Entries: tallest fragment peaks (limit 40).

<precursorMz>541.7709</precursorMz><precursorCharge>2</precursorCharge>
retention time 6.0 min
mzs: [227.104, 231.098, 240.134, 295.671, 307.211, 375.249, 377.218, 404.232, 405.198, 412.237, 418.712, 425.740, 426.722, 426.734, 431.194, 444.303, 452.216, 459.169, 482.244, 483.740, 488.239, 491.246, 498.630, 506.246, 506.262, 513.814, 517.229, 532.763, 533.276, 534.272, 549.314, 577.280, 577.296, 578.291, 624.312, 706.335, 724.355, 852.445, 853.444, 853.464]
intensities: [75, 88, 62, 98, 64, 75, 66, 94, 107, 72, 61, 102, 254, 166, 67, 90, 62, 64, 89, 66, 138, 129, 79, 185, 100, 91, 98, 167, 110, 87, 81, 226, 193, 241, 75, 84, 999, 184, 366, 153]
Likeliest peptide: TEKFATEEK
Probability correct: 99%
Monoisotopic mass: 1081.5292 Da
Matched intensity: 52%
Taxon: Mus musculus
Observed mass: 1081.527 Da
Assigned peaks: 405.198 -> y3+; 506.246 -> y4+; 577.280 -> y5+; 724.355 -> y6+; 852.445 -> y7+; 426.722 -> y7++; 491.246 -> y8++; 231.098 -> b2+; 506.262 -> b4+; 577.296 -> b5+; 488.239 -> y4-H2O+; 706.335 -> y6-H2O+; 482.244 -> y8-H2O++; 532.763 -> p-H2O++

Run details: Species: Mus musculus. Sample details: material: muscle; extract: endogenous peptide extract. Prep note: protease digestion skipped. Measured on timsTOF HT.